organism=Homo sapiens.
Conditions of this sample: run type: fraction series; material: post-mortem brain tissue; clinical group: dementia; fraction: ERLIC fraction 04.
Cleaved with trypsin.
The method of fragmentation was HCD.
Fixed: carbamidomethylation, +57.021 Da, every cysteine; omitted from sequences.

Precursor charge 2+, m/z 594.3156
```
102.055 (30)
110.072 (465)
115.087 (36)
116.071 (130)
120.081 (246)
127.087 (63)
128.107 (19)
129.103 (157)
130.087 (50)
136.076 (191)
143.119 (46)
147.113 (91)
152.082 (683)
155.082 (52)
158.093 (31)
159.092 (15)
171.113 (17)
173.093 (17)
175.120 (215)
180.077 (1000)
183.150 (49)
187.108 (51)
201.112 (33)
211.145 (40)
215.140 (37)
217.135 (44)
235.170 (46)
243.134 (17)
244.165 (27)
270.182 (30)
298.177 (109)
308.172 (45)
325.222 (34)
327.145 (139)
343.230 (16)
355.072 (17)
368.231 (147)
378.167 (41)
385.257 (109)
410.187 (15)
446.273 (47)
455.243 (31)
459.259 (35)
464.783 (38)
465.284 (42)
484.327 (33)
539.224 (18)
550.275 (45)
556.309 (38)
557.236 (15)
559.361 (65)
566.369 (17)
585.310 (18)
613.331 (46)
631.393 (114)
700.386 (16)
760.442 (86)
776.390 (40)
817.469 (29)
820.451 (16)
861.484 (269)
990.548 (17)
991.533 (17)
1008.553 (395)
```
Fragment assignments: 102.055 = imm(E) | 110.072 = imm(H) | 120.081 = imm(F) | 152.082 = a1 | 158.093 = y1-NH3 | 175.120 = y1 | 180.077 = b1 | 183.150 = int. PL-CO | 211.145 = int. PL | 327.145 = b2 | 368.231 = y3-NH3 | 378.167 = int. FTE | 385.257 = y3 | 410.187 = b3-H2O | 484.327 = y4 | 539.224 = b4-H2O | 557.236 = b4 | 585.310 = parent-H2O 2+ | 631.393 = y5 | 760.442 = y6 | 861.484 = y7 | 990.548 = y8-H2O | 991.533 = y8-NH3 | 1008.553 = y8
Suggested sequence: (ac)-HFTEFVPLR (prob. 0.99)
Elemental formula: C57H82N14O14
Theoretical neutral mass: 1186.6135 Da
Matched intensity: 69%
Protein: V-type proton ATPase catalytic subunit A (ATP6V1A, P38606)
Residues: 468-476
Observed mass: 1186.617 Da